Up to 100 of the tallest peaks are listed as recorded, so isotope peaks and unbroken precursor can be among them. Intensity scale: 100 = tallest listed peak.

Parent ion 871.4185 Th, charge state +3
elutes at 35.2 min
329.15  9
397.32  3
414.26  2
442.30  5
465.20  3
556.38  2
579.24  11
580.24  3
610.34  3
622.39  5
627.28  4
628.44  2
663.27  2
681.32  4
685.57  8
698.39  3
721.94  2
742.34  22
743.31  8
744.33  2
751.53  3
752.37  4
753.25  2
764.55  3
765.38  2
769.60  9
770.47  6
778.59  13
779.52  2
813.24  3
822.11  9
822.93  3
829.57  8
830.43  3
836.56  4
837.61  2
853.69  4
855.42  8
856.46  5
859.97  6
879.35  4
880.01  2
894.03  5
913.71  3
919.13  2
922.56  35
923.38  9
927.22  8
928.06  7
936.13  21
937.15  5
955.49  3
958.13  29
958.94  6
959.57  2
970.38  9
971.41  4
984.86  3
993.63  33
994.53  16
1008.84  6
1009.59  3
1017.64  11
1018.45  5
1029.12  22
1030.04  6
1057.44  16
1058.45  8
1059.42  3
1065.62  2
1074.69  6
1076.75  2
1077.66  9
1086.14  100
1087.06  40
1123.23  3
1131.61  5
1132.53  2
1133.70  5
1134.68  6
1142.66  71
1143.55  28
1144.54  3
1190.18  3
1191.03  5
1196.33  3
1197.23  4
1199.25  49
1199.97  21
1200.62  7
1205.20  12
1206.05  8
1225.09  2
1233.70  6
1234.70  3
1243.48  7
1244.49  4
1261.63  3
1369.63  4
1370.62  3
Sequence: TNLINAAAGEREEWSDLYNNFGK (very high, 99%)
Mods: none
Molecular formula: C114H170N32O39
Calculated mass: 2611.2303 Da
Precursor error: +1.3 ppm
Backbone bonds with an ion: 18 of 22
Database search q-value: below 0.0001
Protein match: Rubrerythrin family protein (B2M23_05680, A0AAC9QSX9)
Measured neutral mass: 2611.234 Da
Stretches of unproven order: T1-N2, R11-E13, G22-K23
Peaks accounted for:
- 329.15: b3
- 442.30: b4
- 465.20: y4
- 579.24: y5
- 580.24: y5+i
- 627.28: b6
- 628.44: b6+i
- 681.32: b7-NH3
- 698.39: b7
- 742.34: y6
- 743.31: y6+i
- 752.37: b8-NH3
- 753.25: b8-NH3+i
- 778.59: b14^2
- 822.11: b15^2
- 829.57: y13^2
- 855.42: y7
- 856.46: y7+i
- 879.35: b16^2
- 894.03: y14^2
- 922.56: y15^2
- 936.13: b17^2
- 955.49: b10
- 958.13: y16^2
- 970.38: y8
- 971.41: y8+i
- 993.63: y17^2
- 1017.64: b18^2
- 1029.12: y18^2
- 1057.44: y9
- 1058.45: y9+i
- 1086.14: y19^2
- 1131.61: b20^2
- 1142.66: y20^2
- 1199.25: y21^2
- 1205.20: b21^2
- 1243.48: y10
- 1244.49: y10+i
- 1369.63: b13
- 1370.62: b13+i

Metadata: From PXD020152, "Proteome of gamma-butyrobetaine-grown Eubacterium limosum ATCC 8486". Organism(s): Eubacterium limosum. Proteolysis was carried out with trypsin. Instrument: Orbitrap Fusion. Fragments were measured at unit resolution, so match them within 0.5 m/z.